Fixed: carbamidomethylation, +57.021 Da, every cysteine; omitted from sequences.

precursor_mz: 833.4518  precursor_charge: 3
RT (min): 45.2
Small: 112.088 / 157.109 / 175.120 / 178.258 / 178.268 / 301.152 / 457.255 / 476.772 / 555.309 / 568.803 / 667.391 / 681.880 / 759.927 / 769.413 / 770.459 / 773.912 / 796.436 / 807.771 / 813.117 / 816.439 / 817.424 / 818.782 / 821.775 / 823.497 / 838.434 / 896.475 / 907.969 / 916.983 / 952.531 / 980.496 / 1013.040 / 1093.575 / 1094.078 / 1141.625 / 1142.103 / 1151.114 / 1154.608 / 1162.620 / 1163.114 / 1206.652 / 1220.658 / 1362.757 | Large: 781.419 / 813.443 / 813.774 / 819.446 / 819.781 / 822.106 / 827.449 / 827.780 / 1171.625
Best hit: RPAAQAQQERPIAEERPLPGQR - high, 90%
Mods: none | Mass error: +2.9 ppm | Cleavages seen: 8 of 21 | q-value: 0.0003 | Protein: Type-4 uracil-DNA glycosylase (RHE_CH01302, Q2KAM9) | Neutral mass: 2497.334 Da | Order not shown by the fragments: P2-E9, P11-E14, P17-L18, P19-Q21
Marked peaks: precursor-NH3^3 (827.780) | y(21)^3 (781.419) | precursor-H2O^3 (827.449) | y(21)^2 (1171.625) | y(1)-H2O (157.109) | b(14)^2 (773.912) | y(21)-NH3^2 (1163.114) | b(10)^2 (568.803) | y(1) (175.120) | y(13)^2 (759.927) | b(15)^2 (838.434) | y(6) (667.391) | b(9) (980.496) | b(21)^2 (1162.620) | y(7) (823.497) | y(12)^2 (681.880) | y(12) (1362.757) | y(8) (952.531) | y(4) (457.255) | b(18)-NH3^2 (1013.040) | y(8)^2 (476.772) | b(16)-NH3^2 (907.969) | imm R-NH3 (112.088)

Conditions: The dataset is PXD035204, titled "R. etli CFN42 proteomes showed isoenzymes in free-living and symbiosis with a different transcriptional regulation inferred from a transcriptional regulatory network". The material is from Rhizobium etli CFN 42. Proteins were cut into peptides with trypsin. MS2 spectra: HCD, acquired on LTQ.